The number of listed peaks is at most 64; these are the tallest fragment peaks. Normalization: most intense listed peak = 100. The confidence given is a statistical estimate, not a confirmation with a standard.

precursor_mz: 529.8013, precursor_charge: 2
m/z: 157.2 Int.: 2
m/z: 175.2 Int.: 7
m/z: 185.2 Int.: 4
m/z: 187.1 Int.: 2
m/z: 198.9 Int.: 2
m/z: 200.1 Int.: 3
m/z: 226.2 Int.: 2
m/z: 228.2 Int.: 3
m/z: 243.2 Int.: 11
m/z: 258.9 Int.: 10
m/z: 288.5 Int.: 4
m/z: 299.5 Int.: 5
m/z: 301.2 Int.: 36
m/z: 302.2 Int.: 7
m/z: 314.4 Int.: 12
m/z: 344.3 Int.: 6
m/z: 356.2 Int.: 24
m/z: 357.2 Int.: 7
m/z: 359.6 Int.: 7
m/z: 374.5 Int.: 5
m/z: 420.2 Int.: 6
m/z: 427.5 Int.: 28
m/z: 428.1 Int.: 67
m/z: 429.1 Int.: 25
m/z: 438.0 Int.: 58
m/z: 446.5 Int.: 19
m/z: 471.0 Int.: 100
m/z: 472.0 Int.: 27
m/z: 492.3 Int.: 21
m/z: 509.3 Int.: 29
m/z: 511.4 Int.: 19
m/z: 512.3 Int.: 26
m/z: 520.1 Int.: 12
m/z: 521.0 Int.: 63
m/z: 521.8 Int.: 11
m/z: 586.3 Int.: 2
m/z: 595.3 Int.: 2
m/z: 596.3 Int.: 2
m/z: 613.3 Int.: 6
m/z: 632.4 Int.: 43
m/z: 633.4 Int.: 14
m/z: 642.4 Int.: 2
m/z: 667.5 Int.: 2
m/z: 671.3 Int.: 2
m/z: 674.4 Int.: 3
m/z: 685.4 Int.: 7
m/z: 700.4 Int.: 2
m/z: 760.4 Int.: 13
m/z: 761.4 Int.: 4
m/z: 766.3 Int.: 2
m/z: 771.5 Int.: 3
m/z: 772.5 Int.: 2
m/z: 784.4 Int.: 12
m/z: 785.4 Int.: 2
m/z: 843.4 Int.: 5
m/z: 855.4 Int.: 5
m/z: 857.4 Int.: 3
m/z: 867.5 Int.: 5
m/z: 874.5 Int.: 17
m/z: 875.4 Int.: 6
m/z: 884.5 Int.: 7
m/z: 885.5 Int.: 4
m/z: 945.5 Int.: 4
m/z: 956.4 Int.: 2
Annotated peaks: 175.2 -> y1 | 446.5 -> y4 | 632.4 -> y6 | 760.4 -> y7 | 874.5 -> y8 | 438.0 -> y8++ | 945.5 -> y9 | 185.2 -> b2 | 613.3 -> b6 | 700.4 -> b7 | 771.5 -> b8 | 884.5 -> b9 | 857.4 -> y8-NH3 | 509.3 -> b5-NH3 | 595.3 -> b6-H2O | 596.3 -> b6-NH3 | 867.5 -> b9-NH3 | 521.0 -> p-H2O++ | 633.4 -> y6 isotope | 761.4 -> y7 isotope | 772.5 -> b8 isotope | 875.4 -> y8 isotope | 885.5 -> b9 isotope
Putative peptide: LANQVSSAIR
ID confidence: very high
Monoisotopic mass: 1057.5880 Da
Precursor mass error: +0.0 ppm
Backbone bonds with an ion: 8 of 9
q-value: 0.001
Species: Synechocystis sp.

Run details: Sample source (organism): Synechocystis sp. PCC 6803. Digest: trypsin. Acquisition was done on LTQ Orbitrap Velos. Fragment m/z values are accurate only to about 0.5.